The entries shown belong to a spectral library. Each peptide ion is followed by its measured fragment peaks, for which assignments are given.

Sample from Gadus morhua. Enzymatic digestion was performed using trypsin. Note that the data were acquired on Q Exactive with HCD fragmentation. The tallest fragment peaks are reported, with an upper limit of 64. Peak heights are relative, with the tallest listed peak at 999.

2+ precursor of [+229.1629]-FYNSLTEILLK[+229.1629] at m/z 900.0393
110.07	67	?
120.08	80	immonium F
125.22	95	?
125.22	47	?
125.23	52	?
125.24	178	?
125.24	66	?
125.25	66	?
125.26	67	?
125.28	161	?
125.30	124	?
125.32	48	?
136.08	46	immonium Y
159.09	41	?
173.15	68	?
176.16	77	?
188.16	74	?
226.12	132	?
230.17	999	intact tag
248.18	252	?
349.24	178	a1
357.21	98	?
376.28	626	y1
377.24	399	b1
489.36	370	y2
500.90	49	?
501.05	90	?
501.20	55	?
512.31	94	a2
540.30	213	b2
573.40	66	?
602.44	343	y3
626.35	50	a3
654.35	204	b3
713.38	99	a4
715.53	172	y4
723.37	49	b4-18
741.38	254	b4
772.55	50	?
826.47	114	a5
844.57	124	y5
854.46	243	b5
891.03	50	parent-18^2+
891.53	141	parent-17^2+
937.50	41	b6-18
945.62	191	y6
955.51	172	b6
1056.56	70	a7
1058.70	80	y7
1066.54	90	b7-18
1084.55	476	b7
1145.73	74	y8
1146.79	49	?
1197.64	314	b8
1259.78	112	y9
1310.72	230	b9
1333.33	57	?
1422.84	139	y10
1423.81	84	b10
1569.91	51	?
1640.95	109	?
1641.95	211	?
1643.95	155	?
1644.95	171	?
Confidence: high

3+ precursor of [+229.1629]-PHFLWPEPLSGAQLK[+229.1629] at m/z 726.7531
110.07	351	immonium H
120.08	492	immonium F
125.23	50	?
125.24	44	?
125.25	76	?
125.29	56	?
136.08	206	?
159.09	302	immonium W
169.13	61	?
175.12	110	?
183.15	242	internal-PL-28
188.16	57	?
197.13	51	?
199.11	82	internal-PE-28
211.14	123	internal-PL
227.10	194	internal-PE
230.17	639	intact tag
248.18	999	?
280.17	49	internal-PLS-18
298.18	79	internal-PLS
306.18	155	b3^2+
315.26	87	?
324.15	174	internal-PEP
343.25	241	?
362.72	72	b4^2+
376.27	591	y1
413.18	50	internal-WPE
433.76	79	?
436.29	54	a2
441.76	50	?
455.76	60	b5^2+
464.28	266	b2
477.32	54	?
489.36	405	y2
501.07	48	?
504.29	112	b6^2+
521.83	88	y8^2+
539.37	110	?
583.35	143	a3
600.39	86	y3-17
611.35	480	b3
617.42	218	y3
668.42	98	?
673.90	46	?
688.46	90	y4
696.44	88	a4
724.43	716	b4
745.48	220	y5
777.39	46	?
777.89	65	?
812.91	46	?
832.51	422	y6
854.48	239	?
866.52	56	?
882.52	170	a5
894.94	86	?
910.51	402	b5
928.43	63	?
945.59	87	y7
1001.55	61	?
1042.65	230	y8
1108.62	48	a7
1136.61	153	b7
1269.74	42	?
Confidence: high

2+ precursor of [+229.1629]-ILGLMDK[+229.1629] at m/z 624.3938
110.07	141	?
120.08	237	?
125.22	25	?
125.24	28	?
125.24	73	?
125.24	26	?
125.26	37	?
125.28	63	?
125.28	37	?
125.30	52	?
136.08	95	?
155.08	38	?
156.10	54	?
156.10	26	?
173.15	59	?
175.12	74	?
176.16	59	?
186.15	29	?
188.16	50	?
212.10	48	?
229.17	34	?
230.17	992	intact tag
248.18	429	?
313.24	29	?
315.26	204	a1
330.27	26	?
342.27	31	?
343.25	318	b1
359.25	29	y1-17
376.28	999	y1
456.34	143	b2
459.31	31	?
460.28	26	?
477.32	184	?
480.31	108	?
481.30	28	?
489.36	40	?
491.30	95	y2
495.29	50	?
500.88	26	?
501.04	48	?
513.36	139	b3
545.33	67	?
546.28	27	?
580.37	81	?
598.45	40	a4
606.38	134	?
622.34	114	y3
626.44	91	b4
628.38	27	?
643.40	59	?
735.43	37	y4
757.48	37	b5
792.45	210	y5
854.49	27	b6-18
872.51	121	b6
890.52	53	?
905.53	219	y6
946.52	42	?
947.52	44	?
1018.62	62	?
1089.65	100	?
1090.65	162	?
1092.66	166	?
Confidence: high

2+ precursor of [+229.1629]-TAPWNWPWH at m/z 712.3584
110.07	594	immonium H
120.08	97	?
125.07	45	?
125.22	24	?
125.23	32	?
125.24	49	?
125.24	25	?
125.25	29	?
125.28	25	?
125.28	43	?
125.29	28	?
125.30	52	?
132.08	29	?
136.08	75	?
156.08	999	y1
159.09	526	immonium W
173.15	36	?
175.12	48	?
176.16	30	?
188.16	26	?
230.17	331	intact tag
248.18	348	?
256.14	149	internal-PW-28
284.14	181	internal-PW
287.19	27	?
303.22	46	a1
319.69	32	?
324.14	44	y2-18
325.13	60	?
331.22	173	b1
342.16	147	y2
374.26	80	a2
376.27	115	?
384.24	47	b2-18
386.26	26	?
398.18	96	internal-PWN
402.25	581	b2
421.20	33	y3-18
439.21	192	y3
454.26	26	?
470.22	26	internal-WPW
499.31	56	b3
501.04	35	?
501.32	35	?
588.35	45	?
604.36	34	?
608.26	27	?
625.29	43	y4
638.38	28	?
657.39	105	a4
670.37	43	?
685.39	212	b4
702.41	29	?
703.43	31	?
754.41	51	?
771.43	210	a5
798.42	31	?
799.43	889	b5
856.45	77	?
953.50	66	?
957.51	219	a6
985.51	231	b6
1240.64	33	a8
1268.65	23	b8
Confidence: high